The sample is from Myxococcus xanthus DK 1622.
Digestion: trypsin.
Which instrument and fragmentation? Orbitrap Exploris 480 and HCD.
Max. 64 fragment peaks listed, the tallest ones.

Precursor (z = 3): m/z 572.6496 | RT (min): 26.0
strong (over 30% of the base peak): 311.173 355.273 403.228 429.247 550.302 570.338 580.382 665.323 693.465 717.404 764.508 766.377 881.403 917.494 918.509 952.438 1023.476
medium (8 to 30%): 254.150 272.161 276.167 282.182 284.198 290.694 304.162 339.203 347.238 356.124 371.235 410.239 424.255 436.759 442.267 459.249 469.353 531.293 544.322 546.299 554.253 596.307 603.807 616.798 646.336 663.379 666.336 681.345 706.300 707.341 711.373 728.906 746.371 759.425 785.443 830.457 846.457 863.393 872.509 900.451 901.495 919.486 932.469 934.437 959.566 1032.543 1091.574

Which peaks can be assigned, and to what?
304.162 y2, 403.228 y3, 550.302 y4, 665.323 y5, 766.377 y6, 881.403 y7, 952.438 y8, 1023.476 y9, 681.345 y12++, 355.273 b3, 580.382 b5, 290.694 b5++, 693.465 b6, 347.238 b6++, 764.508 b7, 863.393 y7-H2O, 934.437 y8-H2O, 282.182 b5-NH3++, 339.203 internal-LPQ, 410.239 internal-PQLA, 596.307 internal-PQLAAD

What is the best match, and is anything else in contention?
KILPQLAADTDFVER (confidence 99%)